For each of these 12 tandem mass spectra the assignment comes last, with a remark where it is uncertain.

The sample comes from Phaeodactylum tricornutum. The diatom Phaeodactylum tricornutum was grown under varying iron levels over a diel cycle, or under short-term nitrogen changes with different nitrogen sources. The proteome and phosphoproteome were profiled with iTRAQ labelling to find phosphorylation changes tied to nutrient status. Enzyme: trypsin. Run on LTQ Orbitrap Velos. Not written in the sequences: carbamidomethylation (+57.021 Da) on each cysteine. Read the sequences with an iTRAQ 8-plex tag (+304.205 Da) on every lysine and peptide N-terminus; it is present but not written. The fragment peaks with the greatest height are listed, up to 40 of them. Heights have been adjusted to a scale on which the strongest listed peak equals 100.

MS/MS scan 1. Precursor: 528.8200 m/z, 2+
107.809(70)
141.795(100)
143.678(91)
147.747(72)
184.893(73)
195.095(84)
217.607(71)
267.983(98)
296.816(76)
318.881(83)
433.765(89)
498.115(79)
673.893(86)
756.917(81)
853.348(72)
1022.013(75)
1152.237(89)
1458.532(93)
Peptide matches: unassigned

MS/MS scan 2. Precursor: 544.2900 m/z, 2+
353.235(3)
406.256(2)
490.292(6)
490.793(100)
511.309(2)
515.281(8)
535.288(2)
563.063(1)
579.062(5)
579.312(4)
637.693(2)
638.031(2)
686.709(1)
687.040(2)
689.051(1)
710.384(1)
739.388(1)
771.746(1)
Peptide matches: unidentified

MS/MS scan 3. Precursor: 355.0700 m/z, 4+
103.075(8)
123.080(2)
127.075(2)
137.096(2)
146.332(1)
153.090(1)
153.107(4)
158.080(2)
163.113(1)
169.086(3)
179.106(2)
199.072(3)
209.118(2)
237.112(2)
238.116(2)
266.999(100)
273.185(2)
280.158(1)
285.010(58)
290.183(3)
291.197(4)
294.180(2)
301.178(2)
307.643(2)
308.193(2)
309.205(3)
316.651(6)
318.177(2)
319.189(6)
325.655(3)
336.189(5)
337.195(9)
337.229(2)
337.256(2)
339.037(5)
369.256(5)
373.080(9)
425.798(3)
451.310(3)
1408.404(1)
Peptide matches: unassigned

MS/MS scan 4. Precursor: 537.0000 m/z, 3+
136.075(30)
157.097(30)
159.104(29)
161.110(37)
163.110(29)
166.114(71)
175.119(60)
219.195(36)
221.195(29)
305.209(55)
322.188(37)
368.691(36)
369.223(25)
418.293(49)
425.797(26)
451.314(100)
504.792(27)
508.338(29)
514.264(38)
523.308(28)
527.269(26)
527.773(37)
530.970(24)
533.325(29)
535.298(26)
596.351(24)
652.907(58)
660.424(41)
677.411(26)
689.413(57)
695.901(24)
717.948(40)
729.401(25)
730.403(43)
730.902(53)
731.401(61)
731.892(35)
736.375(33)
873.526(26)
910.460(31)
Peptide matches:
- LKLQVEDR (confidence 45%)
- anything else (confidence 55%)
Fragment matches: y1+ = 175.12; intact tag = 305.21; b1+ = 418.29; b6++ = 660.42; b7++ = 717.95; b2++ = 425.80; y7++ = 596.35

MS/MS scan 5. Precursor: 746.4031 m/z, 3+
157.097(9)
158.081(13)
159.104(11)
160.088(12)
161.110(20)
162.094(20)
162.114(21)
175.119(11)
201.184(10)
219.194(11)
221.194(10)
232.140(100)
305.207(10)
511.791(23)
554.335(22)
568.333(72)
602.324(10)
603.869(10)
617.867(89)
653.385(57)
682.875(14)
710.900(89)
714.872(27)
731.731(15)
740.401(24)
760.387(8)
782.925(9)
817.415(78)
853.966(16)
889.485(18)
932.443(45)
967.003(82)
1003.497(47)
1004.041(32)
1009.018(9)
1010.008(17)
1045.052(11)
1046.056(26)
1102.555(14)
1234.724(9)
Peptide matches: no peptide assigned

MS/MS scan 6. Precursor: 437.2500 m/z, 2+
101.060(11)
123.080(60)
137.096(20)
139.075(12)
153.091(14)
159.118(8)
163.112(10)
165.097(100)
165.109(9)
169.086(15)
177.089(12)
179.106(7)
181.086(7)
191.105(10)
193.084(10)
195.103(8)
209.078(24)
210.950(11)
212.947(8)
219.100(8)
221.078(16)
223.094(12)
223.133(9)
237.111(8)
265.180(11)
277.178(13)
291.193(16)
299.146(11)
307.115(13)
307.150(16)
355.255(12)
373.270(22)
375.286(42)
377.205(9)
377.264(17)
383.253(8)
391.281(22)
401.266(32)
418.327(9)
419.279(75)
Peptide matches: unidentified

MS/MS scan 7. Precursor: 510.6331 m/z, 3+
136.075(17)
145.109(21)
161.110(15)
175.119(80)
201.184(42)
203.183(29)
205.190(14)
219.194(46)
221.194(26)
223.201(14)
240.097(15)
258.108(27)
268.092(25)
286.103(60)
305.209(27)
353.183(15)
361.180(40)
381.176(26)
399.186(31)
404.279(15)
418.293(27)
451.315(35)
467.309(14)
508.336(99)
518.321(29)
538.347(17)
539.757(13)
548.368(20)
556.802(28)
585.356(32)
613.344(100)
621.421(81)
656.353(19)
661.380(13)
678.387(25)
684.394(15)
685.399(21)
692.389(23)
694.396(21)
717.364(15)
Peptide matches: no reliable match

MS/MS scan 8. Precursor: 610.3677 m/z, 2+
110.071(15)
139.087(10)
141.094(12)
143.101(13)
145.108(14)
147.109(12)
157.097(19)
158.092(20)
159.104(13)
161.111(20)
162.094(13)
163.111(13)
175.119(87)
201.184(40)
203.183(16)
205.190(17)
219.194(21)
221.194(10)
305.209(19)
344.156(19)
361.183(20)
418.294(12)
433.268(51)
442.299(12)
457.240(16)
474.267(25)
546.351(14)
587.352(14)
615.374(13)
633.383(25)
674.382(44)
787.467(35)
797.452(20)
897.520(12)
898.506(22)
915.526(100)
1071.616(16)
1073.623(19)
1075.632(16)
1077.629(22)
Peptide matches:
- QISILGER (confidence 95%)
Order not fixed by the main ion series: G6-E7
Fragment matches: y1+ = 175.12; b1+ = 433.27; y6+ = 674.38; y7+ = 787.47; b3+ = 633.38; y4+ = 474.27; y1-NH3+ = 158.09; y3+ = 361.18; y3-NH3+ = 344.16; y4-NH3+ = 457.24; y5+ = 587.35; b2+ = 546.35; b3-H2O+ = 615.37

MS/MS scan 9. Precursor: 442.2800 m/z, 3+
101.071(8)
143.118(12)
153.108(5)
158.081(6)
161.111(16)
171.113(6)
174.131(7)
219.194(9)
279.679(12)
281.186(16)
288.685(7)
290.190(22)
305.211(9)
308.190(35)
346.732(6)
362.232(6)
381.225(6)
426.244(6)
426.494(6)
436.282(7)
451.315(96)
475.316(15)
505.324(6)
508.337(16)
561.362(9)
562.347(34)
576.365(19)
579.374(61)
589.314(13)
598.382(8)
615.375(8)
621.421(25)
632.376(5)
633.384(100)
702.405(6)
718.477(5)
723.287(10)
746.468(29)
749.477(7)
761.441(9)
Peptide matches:
- GLTGIQK (confidence 90%)
Order not fixed by the main ion series: none
Fragment matches: b4+ = 633.38; y1+ = 451.32; y2+ = 579.37; y2-NH3+ = 562.35; b5+ = 746.47; y2++ = 290.19; b3+ = 576.37; b2+ = 475.32; internal-GI-CO = 143.12; intact tag = 305.21; y2-H2O+ = 561.36; b4-H2O+ = 615.38; Q immonium = 101.07; prec-H2O+++ = 436.28; y4+ = 749.48; b1+ = 362.23; internal-GI = 171.11; y3++ = 346.73; a5+ = 718.48

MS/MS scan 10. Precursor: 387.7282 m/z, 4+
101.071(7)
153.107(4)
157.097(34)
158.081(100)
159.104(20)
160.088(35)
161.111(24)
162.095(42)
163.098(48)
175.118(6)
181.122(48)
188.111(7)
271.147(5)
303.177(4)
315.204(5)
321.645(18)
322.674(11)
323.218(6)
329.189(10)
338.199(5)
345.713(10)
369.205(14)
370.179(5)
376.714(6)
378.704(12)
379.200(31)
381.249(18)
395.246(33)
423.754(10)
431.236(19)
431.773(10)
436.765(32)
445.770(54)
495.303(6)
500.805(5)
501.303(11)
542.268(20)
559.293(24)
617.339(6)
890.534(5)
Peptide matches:
- RATGVTVQQQR (confidence 98%)
Order not fixed by the main ion series: R1-G4
Fragment matches: b6++ = 445.77; b5++ = 395.25; b6-H2O++ = 436.77; y4+ = 559.29; y4-NH3+ = 542.27; y3+ = 431.24; b4++ = 345.71; Q immonium = 101.07; b7++ = 495.30; y1+ = 175.12; b6+ = 890.53; y2+ = 303.18

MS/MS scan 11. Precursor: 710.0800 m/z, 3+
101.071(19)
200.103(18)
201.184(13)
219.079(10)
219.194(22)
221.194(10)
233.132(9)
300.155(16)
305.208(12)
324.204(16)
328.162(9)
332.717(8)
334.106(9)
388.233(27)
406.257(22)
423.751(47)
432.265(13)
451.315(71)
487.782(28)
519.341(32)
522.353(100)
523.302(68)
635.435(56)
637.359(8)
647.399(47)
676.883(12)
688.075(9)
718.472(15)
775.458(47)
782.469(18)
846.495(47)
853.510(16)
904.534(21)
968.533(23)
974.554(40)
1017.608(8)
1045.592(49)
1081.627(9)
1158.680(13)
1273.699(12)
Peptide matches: none found

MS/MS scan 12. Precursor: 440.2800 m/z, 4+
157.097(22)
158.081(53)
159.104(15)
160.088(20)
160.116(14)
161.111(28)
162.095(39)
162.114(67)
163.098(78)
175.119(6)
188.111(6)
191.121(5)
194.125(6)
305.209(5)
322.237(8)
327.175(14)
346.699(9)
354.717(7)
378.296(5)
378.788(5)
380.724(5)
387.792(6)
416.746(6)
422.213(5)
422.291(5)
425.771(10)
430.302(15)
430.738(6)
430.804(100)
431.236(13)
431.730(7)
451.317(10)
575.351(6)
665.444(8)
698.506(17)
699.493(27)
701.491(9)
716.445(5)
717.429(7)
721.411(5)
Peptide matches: no confident match